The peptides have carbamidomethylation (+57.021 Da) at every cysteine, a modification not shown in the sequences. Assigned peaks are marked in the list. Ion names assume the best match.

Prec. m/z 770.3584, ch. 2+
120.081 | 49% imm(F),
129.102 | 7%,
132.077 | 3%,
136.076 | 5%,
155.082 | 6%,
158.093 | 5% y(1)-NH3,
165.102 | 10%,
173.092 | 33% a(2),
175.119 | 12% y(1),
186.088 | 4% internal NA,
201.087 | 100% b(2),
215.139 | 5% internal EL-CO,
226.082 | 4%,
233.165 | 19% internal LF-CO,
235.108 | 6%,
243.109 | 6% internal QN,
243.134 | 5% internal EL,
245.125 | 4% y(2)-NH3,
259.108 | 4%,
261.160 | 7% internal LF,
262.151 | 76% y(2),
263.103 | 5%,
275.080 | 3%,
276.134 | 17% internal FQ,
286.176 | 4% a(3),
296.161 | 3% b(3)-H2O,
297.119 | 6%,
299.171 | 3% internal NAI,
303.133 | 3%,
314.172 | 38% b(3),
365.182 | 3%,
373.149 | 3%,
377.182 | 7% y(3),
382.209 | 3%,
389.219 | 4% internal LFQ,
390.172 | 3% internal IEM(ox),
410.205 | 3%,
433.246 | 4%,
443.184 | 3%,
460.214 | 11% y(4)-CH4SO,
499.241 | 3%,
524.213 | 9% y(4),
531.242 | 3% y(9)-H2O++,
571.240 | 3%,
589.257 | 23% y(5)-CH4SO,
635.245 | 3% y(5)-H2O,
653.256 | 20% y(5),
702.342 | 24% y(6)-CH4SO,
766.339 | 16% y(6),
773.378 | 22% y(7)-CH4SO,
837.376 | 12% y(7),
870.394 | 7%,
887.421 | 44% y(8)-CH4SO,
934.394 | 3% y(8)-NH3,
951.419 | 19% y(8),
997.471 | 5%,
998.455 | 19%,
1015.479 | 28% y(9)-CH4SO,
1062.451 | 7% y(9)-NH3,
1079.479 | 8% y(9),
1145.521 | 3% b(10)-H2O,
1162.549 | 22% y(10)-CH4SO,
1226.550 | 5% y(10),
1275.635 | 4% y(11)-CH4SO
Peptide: AELFQNAIEM(ox)DSR [almost certain, 99%]
Chemical formula: C64H102N18O24S
Monoisotopic mass: 1538.7035 Da
Precursor error: -0.8 ppm
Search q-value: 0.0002
Measured neutral mass: 1538.702 Da
Order taken from the database: A1-E2

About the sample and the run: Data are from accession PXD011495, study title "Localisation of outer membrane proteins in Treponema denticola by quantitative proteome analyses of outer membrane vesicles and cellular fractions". In terms of species, the sample is from Treponema denticola ATCC 35405. The sample: strain: ATCC 35405. Proteolytic enzyme: trypsin. The peptides were measured on Q Exactive.